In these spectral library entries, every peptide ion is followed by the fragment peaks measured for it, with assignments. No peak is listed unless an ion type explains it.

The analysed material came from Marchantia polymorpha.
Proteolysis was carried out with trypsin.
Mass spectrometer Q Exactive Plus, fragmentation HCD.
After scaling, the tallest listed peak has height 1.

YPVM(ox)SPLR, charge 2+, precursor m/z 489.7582
815.445: 0.186 "y7+"
751.444: 0.137 "y7-CH4SO+"
718.390: 0.391 "y6+"
654.392: 0.235 "y6-CH4SO+"
619.322: 0.446 "y5+"
555.324: 0.280 "y5-CH4SO+"
472.287: 0.244 "y4+"
457.758: 0.093 "precursor-CH4SO++"
408.225: 1.000 "y7++"
399.219: 0.035 "y7-H2O++"
385.257: 0.086 "y3+"
376.226: 0.247 "y7-CH4SO++"
359.698: 0.037 "y6++"
344.162: 0.075 "int PVM(ox)"
261.123: 0.195 "b2+"
233.128: 0.231 "a2+"
197.128: 0.215 "int PV"
175.119: 0.199 "y1+"
169.133: 0.294 "int PV-CO"
158.092: 0.034 "y1-NH3+"
136.076: 0.594 "imm. Y"
Reliability: 0.99

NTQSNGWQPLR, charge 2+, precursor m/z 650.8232
1085.545: 0.401 "y9+"
1068.519: 0.117 "y9-NH3+"
957.489: 0.718 "y8+"
940.463: 0.045 "y8-NH3+"
870.458: 0.307 "y7+"
756.413: 0.360 "y6+"
699.392: 0.099 "y5+"
642.310: 0.045 "precursor-NH3++"
534.272: 0.159 "y9-H2O++"
513.316: 0.260 "y4+"
431.189: 0.054 "b4+"
385.255: 1.000 "y3+"
368.227: 0.097 "y3-NH3+"
344.154: 0.073 "b3+"
327.128: 0.055 "b3-NH3+"
326.146: 0.104 "b3-H2O+"
288.200: 0.053 "y2+"
271.177: 0.042 "y2-NH3+"
230.113: 0.103 "int TQ"
216.098: 0.194 "b2+"
199.071: 0.082 "b2-NH3+"
198.087: 0.113 "b2-H2O+"
188.103: 0.218 "a2+"
175.119: 0.384 "y1+"
158.092: 0.050 "y1-NH3+"
101.071: 0.376 "imm. Q"
Reliability: 0.99

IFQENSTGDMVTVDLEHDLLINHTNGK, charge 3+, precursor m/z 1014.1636
1818.924: 0.120 "y16+"
1618.827: 0.158 "y14+"
1503.788: 0.130 "y13+"
1390.687: 0.184 "y12+"
1382.151: 0.317 "y25-NH3++"
1326.631: 0.516 "y24++"
1317.630: 0.259 "y24-H2O++"
1262.113: 0.686 "y23++"
1261.667: 0.215 "y11+"
1244.627: 0.100 "y11-NH3+"
1205.091: 0.516 "y22++"
1196.089: 0.108 "y22-H2O++"
1161.570: 0.596 "y21++"
1153.064: 0.197 "y21-NH3++"
1124.600: 0.178 "y10+"
1111.048: 0.762 "y20++"
1102.541: 0.162 "y20-NH3++"
1082.534: 0.161 "y19++"
1025.023: 0.316 "y18++"
1009.586: 0.187 "y9+"
959.500: 0.212 "y17++"
901.456: 0.099 "y16-NH3++"
896.490: 0.160 "y8+"
809.912: 0.190 "y14++"
783.405: 0.205 "y7+"
752.396: 0.122 "y13++"
670.325: 0.509 "y6+"
631.334: 0.153 "y11++"
556.285: 0.212 "y5+"
518.260: 0.180 "b4+"
419.223: 0.234 "y4+"
405.177: 0.195 "int FQE"
389.217: 0.495 "b3+"
372.150: 0.117 "int QEN"
318.176: 0.158 "y3+"
276.132: 0.500 "int FQ"
261.159: 0.473 "b2+"
258.107: 0.429 "int QE"
233.164: 1.000 "a2+"
230.113: 0.121 "int QE-CO"
129.102: 0.127 "y1-H2O+"
120.081: 0.850 "imm. F"
101.071: 0.624 "imm. Q"
Reliability: 0.99

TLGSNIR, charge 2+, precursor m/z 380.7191
659.380: 0.079 "y6+"
546.298: 1.000 "y5+"
529.274: 0.035 "y5-NH3+"
528.291: 0.029 "y5-H2O+"
489.275: 0.050 "y4+"
402.244: 0.024 "y3+"
385.216: 0.023 "y3-NH3+"
372.187: 0.011 "int LGSN"
330.195: 0.012 "y6++"
288.202: 0.026 "y2+"
271.177: 0.013 "y2-NH3+"
259.103: 0.029 "int GSN"
215.138: 0.113 "b2+"
197.128: 0.053 "b2-H2O+"
187.144: 0.996 "a2+"
175.119: 0.100 "y1+"
171.112: 0.018 "int LG"
158.092: 0.025 "y1-NH3+"
143.117: 0.035 "int LG-CO"
112.087: 0.010 "imm. R-NH3"
Reliability: 0.99

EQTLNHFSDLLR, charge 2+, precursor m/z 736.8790
1215.647: 0.227 "y10+"
1114.594: 0.191 "y9+"
1072.466: 0.062 "b9+"
1054.454: 0.059 "b9-H2O+"
1001.515: 0.466 "y8+"
984.488: 0.058 "y8-NH3+"
887.472: 0.417 "y7+"
750.412: 0.332 "y6+"
727.871: 1.000 "precursor-H2O++"
723.341: 0.048 "b6+"
705.328: 0.068 "b6-H2O+"
695.344: 0.038 "a6+"
663.849: 0.083 "y11-NH3++"
608.327: 0.255 "y10++"
603.344: 0.259 "y5+"
599.319: 0.048 "y10-H2O++"
557.799: 0.077 "y9++"
516.312: 0.050 "y4+"
501.260: 0.118 "y8++"
454.229: 0.088 "b4-H2O+"
444.240: 0.086 "y7++"
401.286: 0.261 "y3+"
359.155: 0.130 "b3+"
341.145: 0.280 "b3-H2O+"
288.204: 0.040 "y2+"
258.109: 0.162 "b2+"
241.082: 0.062 "b2-NH3+"
240.097: 0.168 "b2-H2O+"
230.114: 0.041 "a2+"
228.134: 0.056 "int LN"
215.139: 0.051 "int TL"
200.139: 0.048 "int LN-CO"
187.144: 0.045 "int TL-CO"
175.118: 0.315 "y1+"
120.081: 0.077 "imm. F"
110.071: 0.062 "imm. H"
102.055: 0.092 "a1+"
101.071: 0.040 "imm. Q"
Reliability: 0.99

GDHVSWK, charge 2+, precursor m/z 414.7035
682.298: 0.057 "b6+"
656.353: 0.087 "y5+"
519.292: 0.408 "y4+"
496.213: 0.249 "b5+"
478.204: 0.234 "b5-H2O+"
468.220: 0.039 "a5+"
420.223: 0.370 "y3+"
409.182: 0.211 "b4+"
405.697: 0.211 "precursor-H2O++"
391.175: 0.089 "b4-H2O+"
386.190: 0.117 "y6++"
381.186: 0.098 "a4+"
333.191: 0.197 "y2+"
328.679: 0.820 "y5++"
324.166: 0.060 "int HVS"
310.114: 0.677 "b3+"
292.103: 0.317 "b3-H2O+"
282.120: 0.062 "a3+"
274.119: 0.073 "int SW"
253.094: 0.073 "int DH"
246.123: 0.076 "int SW-CO"
237.134: 0.160 "int HV"
209.139: 0.119 "int HV-CO"
173.056: 0.078 "b2+"
159.091: 0.244 "imm. W"
147.113: 0.703 "y1+"
145.061: 0.060 "a2+"
130.086: 0.663 "y1-NH3+"
129.102: 1.000 "y1-H2O+"
110.071: 0.696 "imm. H"
101.108: 0.048 "imm. K"
Reliability: 0.99